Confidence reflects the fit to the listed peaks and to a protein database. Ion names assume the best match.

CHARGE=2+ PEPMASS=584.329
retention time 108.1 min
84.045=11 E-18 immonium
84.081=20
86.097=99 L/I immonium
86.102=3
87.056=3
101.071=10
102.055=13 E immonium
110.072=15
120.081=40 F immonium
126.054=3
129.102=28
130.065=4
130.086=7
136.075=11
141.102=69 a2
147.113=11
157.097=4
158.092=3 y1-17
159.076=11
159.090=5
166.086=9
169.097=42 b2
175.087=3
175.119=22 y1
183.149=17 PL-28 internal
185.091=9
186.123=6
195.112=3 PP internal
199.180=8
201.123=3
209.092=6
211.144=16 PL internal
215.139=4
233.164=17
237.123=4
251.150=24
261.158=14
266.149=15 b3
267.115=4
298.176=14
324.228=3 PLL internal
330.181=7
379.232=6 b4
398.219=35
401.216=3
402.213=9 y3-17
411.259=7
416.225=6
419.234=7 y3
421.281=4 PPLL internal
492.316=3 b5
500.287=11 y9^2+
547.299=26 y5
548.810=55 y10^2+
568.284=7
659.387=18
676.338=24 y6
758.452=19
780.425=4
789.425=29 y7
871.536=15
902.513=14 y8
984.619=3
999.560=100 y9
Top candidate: APPLLEGAPFR
Est. probability: 0.99
Molecular formula: C55H86N14O14 | Calculated mass: 1166.6448 Da | Explained intensity: 63% | Cleavages seen: 8 of 10 | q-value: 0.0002 | Species: Mus musculus | Order not fixed by the main ion series: G7-A8, P9-F10

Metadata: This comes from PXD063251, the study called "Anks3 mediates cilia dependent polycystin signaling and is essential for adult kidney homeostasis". The sample was taken from Mus musculus. Experimental condition: strain: Pkd1 flox/flox; Pax8rtTA; TetOCre; material: primary kidney cell culture; extract: anti-Anks3 immunoprecipitate, 75 kDa gel band. Proteolytic enzyme: trypsin. The mass spectrometer used for acquisition was Q Exactive Plus.